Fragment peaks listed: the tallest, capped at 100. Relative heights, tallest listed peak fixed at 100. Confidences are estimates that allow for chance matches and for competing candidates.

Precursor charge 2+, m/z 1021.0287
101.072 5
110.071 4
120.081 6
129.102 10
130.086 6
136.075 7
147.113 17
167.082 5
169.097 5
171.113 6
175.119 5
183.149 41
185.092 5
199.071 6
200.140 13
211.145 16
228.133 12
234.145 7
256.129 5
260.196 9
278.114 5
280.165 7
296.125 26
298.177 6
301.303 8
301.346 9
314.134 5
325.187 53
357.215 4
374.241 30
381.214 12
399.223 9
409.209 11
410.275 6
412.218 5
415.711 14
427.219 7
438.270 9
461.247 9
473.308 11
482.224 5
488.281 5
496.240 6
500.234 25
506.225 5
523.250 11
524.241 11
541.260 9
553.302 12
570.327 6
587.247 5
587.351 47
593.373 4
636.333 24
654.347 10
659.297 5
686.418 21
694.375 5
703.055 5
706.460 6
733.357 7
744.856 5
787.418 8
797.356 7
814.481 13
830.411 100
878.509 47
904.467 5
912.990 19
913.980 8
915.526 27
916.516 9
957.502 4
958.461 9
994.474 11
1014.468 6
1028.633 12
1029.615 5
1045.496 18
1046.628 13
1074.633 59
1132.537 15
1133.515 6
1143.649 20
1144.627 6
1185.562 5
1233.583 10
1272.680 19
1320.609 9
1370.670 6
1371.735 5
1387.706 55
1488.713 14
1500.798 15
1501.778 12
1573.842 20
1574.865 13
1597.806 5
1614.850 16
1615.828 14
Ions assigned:
147.113,y_1 +K
260.196,y_2 +L
374.241,y_3 +N
473.308,y_4 +V
587.351,y_5 +N
686.418,y_6 +V
814.481,y_7 +Q
915.526,y_8 +T
1143.649,y_10 +DL
1272.680,y_11 +E
1387.706,y_12 +D
1500.798,y_13 +I
1614.850,y_14 +N
912.990,y_16++ +PI
314.134,b_3 +Q[Deamidated]SP
427.219,b_4 +I
541.260,b_5 +N
654.347,b_6 +I
129.102,y_1-H2O
130.086,y_1-NH3
357.215,y_3-NH3
570.327,y_5-NH3
1370.670,y_12-NH3
1597.806,y_14-NH3
904.467,y_16-NH3++
199.071,b_2-H2O
296.125,b_3-H2O
409.209,b_4-H2O
523.250,b_5-H2O
524.241,b_5-NH3
636.333,b_6-H2O
399.223,a_4
280.165,SPI-H2O internal
298.177,SPI internal
325.187,PIN internal
412.218,SPIN internal
438.270,PINI internal
553.302,PINID internal
101.072,imm Q
Match: Q[Deamidated]SPINIDEDLTQVNVNLK
Confidence: 99%
PTMs: deamidation on Q1
Elemental formula: C87H145N23O33
Calculated monoisotopic mass: 2040.0375 Da
Mass error: +2.6 ppm
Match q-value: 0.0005
Measured neutral mass: 2040.043 Da
Order not fixed by the main ion series: Q1-S2, D9-L10

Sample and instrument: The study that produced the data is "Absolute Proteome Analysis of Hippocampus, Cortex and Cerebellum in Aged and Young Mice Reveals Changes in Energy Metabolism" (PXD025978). Taxon: Mus musculus. Sample details: strain: C57BL/10J; extract: SDS lysate, MED FASP LysC and trypsin digest. Proteins were digested with trypsin. MS2 spectra: HCD, acquired on Q Exactive HF.